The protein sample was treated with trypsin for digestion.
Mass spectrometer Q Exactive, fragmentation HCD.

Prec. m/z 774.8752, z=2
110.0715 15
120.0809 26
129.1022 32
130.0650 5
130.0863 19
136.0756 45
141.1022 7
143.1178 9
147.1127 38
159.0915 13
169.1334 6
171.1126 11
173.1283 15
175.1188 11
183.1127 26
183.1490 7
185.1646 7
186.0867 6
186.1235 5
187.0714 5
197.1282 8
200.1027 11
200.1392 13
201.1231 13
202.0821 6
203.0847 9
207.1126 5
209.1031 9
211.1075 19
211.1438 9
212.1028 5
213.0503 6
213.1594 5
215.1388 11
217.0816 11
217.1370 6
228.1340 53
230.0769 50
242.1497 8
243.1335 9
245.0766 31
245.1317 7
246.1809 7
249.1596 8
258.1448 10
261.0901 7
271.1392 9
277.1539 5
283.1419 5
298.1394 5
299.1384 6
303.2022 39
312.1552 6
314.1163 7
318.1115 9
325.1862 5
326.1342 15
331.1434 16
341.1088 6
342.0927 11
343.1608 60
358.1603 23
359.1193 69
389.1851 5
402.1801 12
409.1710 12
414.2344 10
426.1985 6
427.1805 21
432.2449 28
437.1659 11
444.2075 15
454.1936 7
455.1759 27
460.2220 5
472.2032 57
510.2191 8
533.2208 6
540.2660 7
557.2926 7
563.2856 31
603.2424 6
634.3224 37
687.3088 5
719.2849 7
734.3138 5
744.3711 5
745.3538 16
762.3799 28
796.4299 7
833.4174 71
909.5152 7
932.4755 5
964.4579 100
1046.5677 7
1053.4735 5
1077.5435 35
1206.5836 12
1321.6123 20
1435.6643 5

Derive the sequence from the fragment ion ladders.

In neutral form, the 2+ precursor at m/z 774.8752 has a mass of 1547.736 Da.

Stepping through the y ions from the C-terminus, beginning from water plus a proton (19.018):
y1 147.1127: +128.0949 = K
y2 246.1809: +99.0682 = V
y3 303.2022: +57.0213 = G
y4 432.2449: +129.0427 = E
y5 563.2856: +131.0407 = M
y6 634.3224: +71.0368 = A
y7 762.3799: +128.0575 = Q
y8 833.4174: +71.0375 = A
y9 964.4579: +131.0405 = M
y10 1077.5435: +113.0856 = L/I
y11 1206.5836: +129.0401 = E
y12 1321.6123: +115.0287 = D
y13 1435.6643: +114.0520 = N
Gap from the last y ion to MH+: 113.08 = L/I

The b series is read from the N-terminus and starts from a proton (1.007):
b2 228.1340: +227.1267 = perhaps A + R, or L/I + N, or Q + V (order unknown)
b3 343.1608: +115.0268 = D
b4 472.2032: +129.0424 = E

Spectrum assigned to INDEIMAQAMEGVK (calc. 1547.732 Da). These steps cannot tell L from I.

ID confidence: 99%
Matched peaks: {"129.10": "y1-H2O", "130.09": "y1-NH3", "147.11": "y1", "187.07": "internal EG", "200.10": "internal AQ", "200.14": "a2", "202.08": "internal ND-CO", "203.08": "internal MA", "211.11": "b2-NH3", "215.14": "internal EI-CO", "217.08": "internal DE-CO", "217.14": "internal IM-CO", "228.13": "b2", "230.08": "internal ND", "243.13": "internal EI", "245.08": "internal DE", "245.13": "internal IM", "246.18": "y2", "261.09": "internal ME", "271.14": "internal AQA", "303.20": "y3", "318.11": "internal MEG", "326.13": "b3-NH3", "331.14": "internal MAQ", "341.11": "internal NDE-H2O", "343.16": "b3", "358.16": "internal DEI", "359.12": "internal NDE", "402.18": "internal MAQA", "414.23": "y4-H2O", "432.24": "y4", "444.21": "a4", "454.19": "b4-H2O", "455.18": "b4-NH3", "472.20": "b4", "563.29": "y5", "634.32": "y6", "744.37": "y7-H2O", "745.35": "y7-NH3", "762.38": "y7", "833.42": "y8", "964.46": "y9", "1077.54": "y10", "1206.58": "y11", "1321.61": "y12", "1435.66": "y13"}